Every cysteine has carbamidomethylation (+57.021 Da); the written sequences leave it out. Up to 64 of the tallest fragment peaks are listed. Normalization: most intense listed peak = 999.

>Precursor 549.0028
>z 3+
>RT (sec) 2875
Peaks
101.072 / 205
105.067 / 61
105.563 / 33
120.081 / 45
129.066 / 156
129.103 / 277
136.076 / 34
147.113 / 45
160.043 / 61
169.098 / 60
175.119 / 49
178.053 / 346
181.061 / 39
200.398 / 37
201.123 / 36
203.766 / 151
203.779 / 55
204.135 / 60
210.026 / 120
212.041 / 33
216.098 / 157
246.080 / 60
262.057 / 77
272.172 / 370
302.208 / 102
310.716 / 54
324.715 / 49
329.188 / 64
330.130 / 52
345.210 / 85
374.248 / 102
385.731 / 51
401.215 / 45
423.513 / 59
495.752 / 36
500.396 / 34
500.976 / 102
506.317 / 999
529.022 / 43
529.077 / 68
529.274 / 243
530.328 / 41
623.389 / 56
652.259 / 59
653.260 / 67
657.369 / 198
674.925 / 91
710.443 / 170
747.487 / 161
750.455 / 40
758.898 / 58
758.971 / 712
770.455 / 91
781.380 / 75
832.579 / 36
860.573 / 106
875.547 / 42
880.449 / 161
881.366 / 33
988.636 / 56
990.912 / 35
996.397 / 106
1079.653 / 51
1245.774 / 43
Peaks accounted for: 175.12 is y1 +R, 272.17 is y2 +P, 401.22 is y3 +E, 529.27 is y4 +Q, 657.37 is y5 +K, 329.19 is y5 2+, 770.46 is y6 +I, 385.73 is y6 2+, 1079.65 is y9 +PLV, 674.93 is y11 2+ +LR, 710.44 is y12 2+ +A, 758.97 is y13 2+ +P, 506.32 is y13 3+, 129.07 is b2 +GA, 875.55 is b9, 988.64 is b10 +I, 750.46 is y13-NH3 2+, 101.07 is a2
Potential peptides:
1. GAPALRPLVIKQEPR - 99%
Theoretical neutral mass: 1643.9835 Da
Mass error: +1.9 ppm
Share of listed intensity explained: 50%
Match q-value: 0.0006
Precursor neutral mass: 1643.987 Da

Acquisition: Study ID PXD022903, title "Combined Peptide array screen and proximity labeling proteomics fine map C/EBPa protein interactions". Sample species: Homo sapiens. Recorded for this sample: strain: NB4; material: cells; extract: neutravidin pulldown of biotinylated proteins; method: BioID, label-free DDA, Q Exactive HF-X. Proteins were subjected to digestion with trypsin. Method used for fragmentation: HCD.